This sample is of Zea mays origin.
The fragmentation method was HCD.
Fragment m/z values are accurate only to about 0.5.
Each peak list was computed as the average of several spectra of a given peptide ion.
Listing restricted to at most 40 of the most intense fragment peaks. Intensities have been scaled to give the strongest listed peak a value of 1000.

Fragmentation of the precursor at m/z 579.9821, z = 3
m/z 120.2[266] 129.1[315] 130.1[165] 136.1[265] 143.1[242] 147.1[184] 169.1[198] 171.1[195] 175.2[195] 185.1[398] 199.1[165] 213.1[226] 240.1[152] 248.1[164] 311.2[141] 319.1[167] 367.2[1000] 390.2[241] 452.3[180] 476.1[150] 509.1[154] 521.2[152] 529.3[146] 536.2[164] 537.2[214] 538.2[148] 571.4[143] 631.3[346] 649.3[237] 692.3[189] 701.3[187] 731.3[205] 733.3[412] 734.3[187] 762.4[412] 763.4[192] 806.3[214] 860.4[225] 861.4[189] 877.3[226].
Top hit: TPIHSILVANNGMAATK
Match probability: 99%
PTMs: none
Share of listed intensity explained: 40%
Bonds covered: 12 of 16
Order taken from the database: T1-P2, I3-S5, N11-G12
Matched peaks:
129.1: y1-H2O
147.1: y1
171.1: a2
199.1: b2
248.1: y2
319.1: y3
390.2: y4
521.2: y5
536.2: b5
631.3: b6-H2O
649.3: b6
692.3: y7
701.3: b14-H2O 2+
762.4: b7
763.4: b7 isotope
806.3: y8
877.3: y9